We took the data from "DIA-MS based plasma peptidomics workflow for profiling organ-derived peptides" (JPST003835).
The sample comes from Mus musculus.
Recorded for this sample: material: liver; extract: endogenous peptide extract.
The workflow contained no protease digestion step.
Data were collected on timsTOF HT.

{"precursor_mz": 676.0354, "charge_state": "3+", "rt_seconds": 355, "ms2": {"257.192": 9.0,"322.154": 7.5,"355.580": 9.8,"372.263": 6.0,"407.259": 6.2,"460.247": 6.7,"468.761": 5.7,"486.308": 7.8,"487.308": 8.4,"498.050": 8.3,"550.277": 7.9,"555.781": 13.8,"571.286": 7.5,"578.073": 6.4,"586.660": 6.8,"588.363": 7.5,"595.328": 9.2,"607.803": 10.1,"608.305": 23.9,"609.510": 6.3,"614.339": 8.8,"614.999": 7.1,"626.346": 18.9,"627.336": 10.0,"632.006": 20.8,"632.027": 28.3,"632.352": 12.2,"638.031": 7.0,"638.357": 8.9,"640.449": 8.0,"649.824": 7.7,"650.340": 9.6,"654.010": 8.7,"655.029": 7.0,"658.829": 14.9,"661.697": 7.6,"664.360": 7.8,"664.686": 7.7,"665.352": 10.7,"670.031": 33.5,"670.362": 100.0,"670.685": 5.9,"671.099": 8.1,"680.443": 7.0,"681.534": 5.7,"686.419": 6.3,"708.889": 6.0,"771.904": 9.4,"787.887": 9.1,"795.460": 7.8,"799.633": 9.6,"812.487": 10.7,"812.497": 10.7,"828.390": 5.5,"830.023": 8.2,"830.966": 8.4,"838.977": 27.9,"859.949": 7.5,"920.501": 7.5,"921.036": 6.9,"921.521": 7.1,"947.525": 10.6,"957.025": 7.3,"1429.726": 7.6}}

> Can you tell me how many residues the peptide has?
Its length is 16 residues.

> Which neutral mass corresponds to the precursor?
2025.084 Da, which is the difference m/z − 1.00728 multiplied by 3.

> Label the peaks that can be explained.
mz,ion
486.308,y4
812.497,y7
795.460,y13++
838.977,y14++
920.501,y15++
468.761,b7++
550.277,b8++
607.803,b9++
947.525,b15++
460.247,b7-NH3++
649.824,b10-NH3++
322.154,a2
670.031,parent-H2O+++
670.362,parent-NH3+++

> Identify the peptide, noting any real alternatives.
WYSSKRKYDTPKPKKN
Est. probability: 0.99
Could also be: none in contention

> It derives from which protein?
Translocon-associated protein subunit beta (Ssr2, Q9CPW5), residues 168 to 183.